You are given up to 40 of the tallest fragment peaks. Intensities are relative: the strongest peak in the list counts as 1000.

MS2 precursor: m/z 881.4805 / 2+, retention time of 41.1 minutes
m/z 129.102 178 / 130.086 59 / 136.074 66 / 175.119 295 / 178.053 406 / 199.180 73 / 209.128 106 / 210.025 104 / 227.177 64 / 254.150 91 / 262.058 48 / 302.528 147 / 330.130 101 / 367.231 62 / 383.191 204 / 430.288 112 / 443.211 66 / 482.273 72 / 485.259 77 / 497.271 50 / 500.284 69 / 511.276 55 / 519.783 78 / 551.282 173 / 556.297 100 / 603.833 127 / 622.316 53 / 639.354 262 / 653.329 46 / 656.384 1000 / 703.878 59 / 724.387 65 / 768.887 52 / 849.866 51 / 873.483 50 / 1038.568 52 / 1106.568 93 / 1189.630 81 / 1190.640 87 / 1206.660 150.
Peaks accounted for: [(175.119, "y1"), (199.180, "a2"), (227.177, "b2"), (330.130, "internal EEA"), (383.191, "internal PGID"), (430.288, "y3"), (443.211, "internal IEEA"), (482.273, "internal PEVR"), (485.259, "b4"), (511.276, "y9-NH3++"), (519.783, "y9++"), (551.282, "internal PAPGID"), (556.297, "b5"), (603.833, "y11++"), (639.354, "y12++"), (656.384, "y5"), (703.878, "y13++"), (724.387, "b7"), (1038.568, "y9"), (1106.568, "b11"), (1189.630, "y11-NH3"), (1190.640, "y11-NH3 13C"), (1206.660, "y11")]
Best match: IIEEAPAPGIDPEVRR (confidence 99%)
Monoisotopic mass: 1760.9421 Da
Mass error: +2.5 ppm
Intensity explained: 68%
Bond coverage: 8 of 15
Protein match: Methylcrotonoyl-CoA carboxylase subunit alpha, mitochondrial (Mccc1, Q5I0C3)
Organism: Rattus norvegicus

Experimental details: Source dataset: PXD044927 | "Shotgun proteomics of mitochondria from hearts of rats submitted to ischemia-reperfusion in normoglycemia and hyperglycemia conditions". This one is from Rattus norvegicus. The sample: material: cardiac mitochondria; treatment: ex vivo ischemia-reperfusion; medium: hyperglycemic Krebs-Henseleit buffer. Digestion: trypsin. The instrument was Q Exactive HF.